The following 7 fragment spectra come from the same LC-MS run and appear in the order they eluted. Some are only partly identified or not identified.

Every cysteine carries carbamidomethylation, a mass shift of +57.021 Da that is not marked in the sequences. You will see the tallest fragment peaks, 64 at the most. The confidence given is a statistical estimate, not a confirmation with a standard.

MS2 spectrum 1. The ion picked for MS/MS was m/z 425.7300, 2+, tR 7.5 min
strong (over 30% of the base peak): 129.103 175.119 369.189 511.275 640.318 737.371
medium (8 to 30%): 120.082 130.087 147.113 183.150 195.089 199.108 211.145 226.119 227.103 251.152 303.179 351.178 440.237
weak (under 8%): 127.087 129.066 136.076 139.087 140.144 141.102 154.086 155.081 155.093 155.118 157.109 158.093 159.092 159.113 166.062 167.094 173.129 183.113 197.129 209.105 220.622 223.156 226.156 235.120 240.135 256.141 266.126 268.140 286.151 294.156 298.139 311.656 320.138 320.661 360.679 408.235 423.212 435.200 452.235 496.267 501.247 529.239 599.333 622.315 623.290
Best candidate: LPEAHQR
Conf.: near certain, 99%
Fragment assignments: {"157.109": "y1-H2O", "158.093": "y1-NH3", "175.119": "y1", "183.150": "a2", "199.108": "PE-CO internal", "209.105": "AH internal", "211.145": "b2", "227.103": "PE internal", "256.141": "y4²⁺", "266.126": "HQ internal", "286.151": "y2-NH3", "298.139": "PEA internal", "303.179": "y2", "311.656": "y5-H2O²⁺", "320.661": "y5²⁺", "360.679": "y6-NH3²⁺", "369.189": "y6²⁺", "423.212": "y3-NH3", "435.200": "PEAH internal", "440.237": "y3", "511.275": "y4", "623.290": "y5-NH3", "640.318": "y5", "737.371": "y6"}

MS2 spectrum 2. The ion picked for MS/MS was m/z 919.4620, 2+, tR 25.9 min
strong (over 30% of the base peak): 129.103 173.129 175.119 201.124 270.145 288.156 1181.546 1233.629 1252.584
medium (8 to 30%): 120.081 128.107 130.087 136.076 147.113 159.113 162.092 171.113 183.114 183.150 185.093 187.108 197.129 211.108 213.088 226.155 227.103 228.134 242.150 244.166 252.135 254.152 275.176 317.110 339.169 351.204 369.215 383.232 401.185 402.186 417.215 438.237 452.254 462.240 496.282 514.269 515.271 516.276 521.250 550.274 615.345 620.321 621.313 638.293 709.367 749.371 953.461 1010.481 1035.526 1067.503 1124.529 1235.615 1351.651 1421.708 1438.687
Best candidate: (ac)-LNFSTPTSTNIVSVCR
Conf.: long shot, 35%
Fragment assignments: {"120.081": "imm. F", "128.107": "a1", "175.119": "y1", "242.150": "a2", "252.135": "b2-H2O", "270.145": "b2", "417.215": "b3", "521.250": "y4", "620.321": "y5", "1035.526": "y9", "1233.629": "y11", "1421.708": "y13"}

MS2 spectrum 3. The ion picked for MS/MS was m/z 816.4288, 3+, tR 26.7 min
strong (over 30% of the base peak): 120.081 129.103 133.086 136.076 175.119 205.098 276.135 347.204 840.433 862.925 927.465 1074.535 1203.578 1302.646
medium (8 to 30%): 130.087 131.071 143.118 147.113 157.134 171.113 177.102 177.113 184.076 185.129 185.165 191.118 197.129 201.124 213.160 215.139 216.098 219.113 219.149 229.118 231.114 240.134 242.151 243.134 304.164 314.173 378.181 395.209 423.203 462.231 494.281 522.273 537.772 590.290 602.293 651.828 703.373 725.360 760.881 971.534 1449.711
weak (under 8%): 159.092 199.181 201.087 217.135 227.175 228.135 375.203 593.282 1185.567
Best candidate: no reliable match

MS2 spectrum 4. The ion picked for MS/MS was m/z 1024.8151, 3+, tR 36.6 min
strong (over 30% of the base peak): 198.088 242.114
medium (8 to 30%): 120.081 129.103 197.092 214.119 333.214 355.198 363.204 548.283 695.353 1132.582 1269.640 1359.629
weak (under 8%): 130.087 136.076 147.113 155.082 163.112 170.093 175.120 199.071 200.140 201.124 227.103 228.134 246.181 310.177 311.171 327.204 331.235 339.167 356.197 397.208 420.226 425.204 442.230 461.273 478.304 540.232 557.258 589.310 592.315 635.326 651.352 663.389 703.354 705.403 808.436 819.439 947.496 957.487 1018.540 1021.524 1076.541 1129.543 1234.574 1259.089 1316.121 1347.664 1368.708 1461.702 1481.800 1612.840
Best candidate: (+26)-TNISDEESEQATEMLVHNAQNLMQSVK
Conf.: very likely, 85%
Fragment assignments: {"129.103": "y1-H2O", "130.087": "y1-NH3", "147.113": "y1", "200.140": "NI-CO internal", "201.124": "IS internal", "214.119": "a2", "228.134": "NI internal", "242.114": "b2", "246.181": "y2", "327.204": "a3", "333.214": "y3", "355.198": "b3", "356.197": "QNL internal", "425.204": "b4-NH3", "442.230": "b4", "461.273": "y4", "540.232": "b5-NH3", "557.258": "b5", "592.315": "y5", "635.326": "y11²⁺", "705.403": "y6", "819.439": "y7", "947.496": "y8", "957.487": "y17²⁺", "1018.540": "y9", "1021.524": "y18²⁺", "1129.543": "y20²⁺", "1132.582": "y10", "1269.640": "y11", "1316.121": "y23²⁺", "1359.629": "y24²⁺", "1368.708": "y12", "1481.800": "y13", "1612.840": "y14"}

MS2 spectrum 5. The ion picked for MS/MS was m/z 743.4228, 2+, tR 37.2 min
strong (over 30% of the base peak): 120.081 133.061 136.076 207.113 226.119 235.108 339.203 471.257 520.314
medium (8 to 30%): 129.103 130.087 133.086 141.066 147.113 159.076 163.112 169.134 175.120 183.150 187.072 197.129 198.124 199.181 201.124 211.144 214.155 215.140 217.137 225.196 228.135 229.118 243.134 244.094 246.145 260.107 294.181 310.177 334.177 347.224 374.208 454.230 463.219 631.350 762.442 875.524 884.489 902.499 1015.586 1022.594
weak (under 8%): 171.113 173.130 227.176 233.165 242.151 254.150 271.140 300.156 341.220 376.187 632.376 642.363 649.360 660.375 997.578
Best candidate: VGLGLGYLELPQIN
Conf.: very likely, 90%
Fragment assignments: {"129.103": "a2", "133.061": "y1", "136.076": "imm. Y", "228.135": "y2-H2O", "229.118": "y2-NH3", "246.145": "y2", "334.177": "LGY internal", "339.203": "LPQ internal", "341.220": "GLGL internal", "374.208": "y3", "454.230": "y4-NH3", "463.219": "GYLE internal", "471.257": "y4", "632.376": "a7", "642.363": "b7-H2O", "660.375": "b7", "884.489": "b9-H2O", "902.499": "b9", "997.578": "b10-H2O", "1015.586": "b10"}

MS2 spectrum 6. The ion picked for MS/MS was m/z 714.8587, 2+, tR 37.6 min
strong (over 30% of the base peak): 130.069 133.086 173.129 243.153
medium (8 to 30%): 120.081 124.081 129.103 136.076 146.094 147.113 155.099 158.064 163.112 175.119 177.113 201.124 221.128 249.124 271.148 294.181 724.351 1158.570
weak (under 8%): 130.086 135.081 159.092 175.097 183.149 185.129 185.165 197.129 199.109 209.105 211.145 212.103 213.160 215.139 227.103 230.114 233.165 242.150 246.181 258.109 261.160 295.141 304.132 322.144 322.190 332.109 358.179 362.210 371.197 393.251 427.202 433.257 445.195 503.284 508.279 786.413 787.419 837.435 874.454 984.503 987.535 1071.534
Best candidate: (+26)-MLSSFLSEDVFK
Conf.: very likely, 90%
Fragment assignments: {"120.081": "imm. F", "129.103": "y1-H2O", "130.069": "a1", "130.086": "y1-NH3", "147.113": "y1", "158.064": "b1", "243.153": "a2", "271.148": "b2", "294.181": "y2", "332.109": "SED internal", "358.179": "b3", "393.251": "y3", "427.202": "b4-H2O", "445.195": "LSED internal", "508.279": "y4", "724.351": "y6", "837.435": "y7", "984.503": "y8", "1071.534": "y9", "1158.570": "y10"}

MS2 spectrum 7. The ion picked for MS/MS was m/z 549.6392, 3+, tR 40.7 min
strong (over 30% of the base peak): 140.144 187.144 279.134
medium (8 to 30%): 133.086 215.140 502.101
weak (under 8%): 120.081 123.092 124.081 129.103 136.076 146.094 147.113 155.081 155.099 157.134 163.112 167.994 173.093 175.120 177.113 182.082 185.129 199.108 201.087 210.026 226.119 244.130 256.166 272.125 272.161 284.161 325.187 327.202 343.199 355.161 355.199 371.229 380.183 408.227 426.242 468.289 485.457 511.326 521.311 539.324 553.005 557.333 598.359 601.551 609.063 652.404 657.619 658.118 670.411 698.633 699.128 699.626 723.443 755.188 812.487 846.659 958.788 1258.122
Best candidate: TISALAIAALAEAATPY
Conf.: very likely, 90%
Fragment assignments: {"136.076": "imm. Y", "182.082": "y1", "187.144": "a2", "215.140": "b2", "226.119": "AAT-H2O internal", "244.130": "AAT internal", "256.166": "ALA internal", "272.125": "AEA internal", "272.161": "ISA internal", "279.134": "y2", "284.161": "b3-H2O", "327.202": "AIAA internal", "343.199": "SALA internal", "355.199": "b4-H2O", "380.183": "y3", "468.289": "b5-H2O", "539.324": "b6-H2O", "557.333": "b6", "652.404": "b7-H2O", "670.411": "b7", "723.443": "b8-H2O", "812.487": "b9"}

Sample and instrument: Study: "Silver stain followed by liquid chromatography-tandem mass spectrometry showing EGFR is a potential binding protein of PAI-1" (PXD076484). Organism of origin: Homo sapiens. The proteins were cleaved with trypsin. Run on Q Exactive Plus, fragmented with HCD.